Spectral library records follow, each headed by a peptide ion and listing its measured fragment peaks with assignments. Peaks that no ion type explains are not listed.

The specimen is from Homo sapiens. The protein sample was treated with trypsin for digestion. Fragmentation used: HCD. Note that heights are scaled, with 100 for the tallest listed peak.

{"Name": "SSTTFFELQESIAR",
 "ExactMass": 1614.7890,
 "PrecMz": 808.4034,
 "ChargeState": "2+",
 "MZ": [120.081, 147.077, 173.130, 175.072, 175.120, 201.124, 221.129, 246.156, 249.124, 258.109, 267.149, 277.120, 295.143, 359.157, 359.240, 446.273, 506.225, 575.317, 703.374, 816.461, 927.484, 945.503, 1092.572, 1239.645, 1340.693],
 "y": [64, 7, 9, 12, 41, 17, 12, 17, 13, 24, 8, 12, 7, 32, 7, 27, 10, 21, 45, 50, 7, 67, 100, 38, 16],
 "label": ["immonium F", "a2", "int SI-CO", "b2", "y1", "int SI", "int TF-CO", "y2", "int TF", "b3-H2O", "int FF-CO", "int FE", "int FF", "b4-H2O", "y3", "y4", "b5-H2O", "y5", "y6", "y7", "y8-H2O", "y8", "y9", "y10", "y11"]}
Estimated probability: 99%

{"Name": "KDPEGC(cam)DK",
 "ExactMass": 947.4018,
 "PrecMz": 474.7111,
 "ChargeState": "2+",
 "MZ": [70.066, 84.045, 84.082, 101.108, 102.056, 129.103, 130.087, 147.113, 226.119, 227.104, 244.130, 262.144, 353.149, 465.698, 466.201, 479.194, 608.235, 705.287],
 "y": [27, 9, 98, 11, 7, 100, 11, 31, 23, 14, 21, 5, 13, 8, 11, 9, 5, 45],
 "label": ["immonium P", "immonium E-H2O", "immonium K-NH3", "a1", "immonium E", "y1-H2O", "y1-NH3", "y1", "b2-H2O", "b2-NH3", "b2", "y2", "y6²⁺", "prec-H2O²⁺", "prec-NH3²⁺", "y4", "y5", "y6"]}
Estimated probability: 90%

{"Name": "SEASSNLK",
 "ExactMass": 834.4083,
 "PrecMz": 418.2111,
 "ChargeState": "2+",
 "MZ": [60.045, 84.045, 84.082, 86.097, 87.056, 102.056, 129.103, 130.087, 147.113, 189.088, 217.083, 260.198, 402.202, 461.274, 548.305, 619.344],
 "y": [8, 5, 22, 100, 5, 5, 26, 9, 17, 40, 24, 4, 4, 3, 8, 21],
 "label": ["a1", "immonium E-H2O", "immonium K-NH3", "immonium L/I", "immonium N", "immonium E", "y1-H2O", "y1-NH3", "y1", "a2", "b2", "y2", "int SSNL", "y4", "y5", "y6"]}
Estimated probability: 98%

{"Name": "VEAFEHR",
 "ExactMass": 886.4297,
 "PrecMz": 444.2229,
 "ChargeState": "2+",
 "MZ": [72.082, 84.045, 102.056, 110.072, 112.088, 120.081, 158.093, 175.120, 201.124, 229.119, 294.649, 300.157, 312.179, 385.684, 441.221, 588.290, 659.328, 788.373],
 "y": [100, 11, 17, 15, 5, 11, 4, 29, 51, 37, 6, 5, 26, 13, 9, 13, 39, 9],
 "label": ["immonium V", "immonium E-H2O", "immonium E", "immonium H", "immonium R-NH3", "immonium F", "y1-NH3", "y1", "a2", "b2", "y4²⁺", "b3", "y2", "y6-H2O²⁺", "y3", "y4", "y5", "y6"]}
Estimated probability: 99%